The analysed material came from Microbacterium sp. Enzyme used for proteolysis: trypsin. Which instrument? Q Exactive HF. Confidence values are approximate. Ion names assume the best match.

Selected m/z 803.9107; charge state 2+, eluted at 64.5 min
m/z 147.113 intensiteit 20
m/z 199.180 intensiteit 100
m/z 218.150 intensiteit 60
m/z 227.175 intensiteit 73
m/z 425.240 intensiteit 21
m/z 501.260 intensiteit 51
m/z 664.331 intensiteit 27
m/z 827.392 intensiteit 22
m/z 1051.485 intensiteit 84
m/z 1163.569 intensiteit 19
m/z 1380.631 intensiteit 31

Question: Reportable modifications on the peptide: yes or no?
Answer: None.

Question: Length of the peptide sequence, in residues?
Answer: 14 amino acid residues.

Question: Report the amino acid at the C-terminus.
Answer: Lysine [K].

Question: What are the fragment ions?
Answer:
y1	147.113
a2	199.180
y2	218.150
b2	227.175
b4-H2O	425.240
y5	501.260
y6	664.331
y7	827.392
y9	1051.485
b10	1163.569
y12	1380.631

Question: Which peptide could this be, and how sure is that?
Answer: ILESLSHYYGPEAK [secure]

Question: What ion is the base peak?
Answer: m/z 199.180: a2, the first 2 residues (IL), charge 1+, minus CO.

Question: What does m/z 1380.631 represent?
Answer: The ion y12 gives the peak at m/z 1380.631; it corresponds to the last 12 residues (ESLSHYYGPEAK), charge 1+.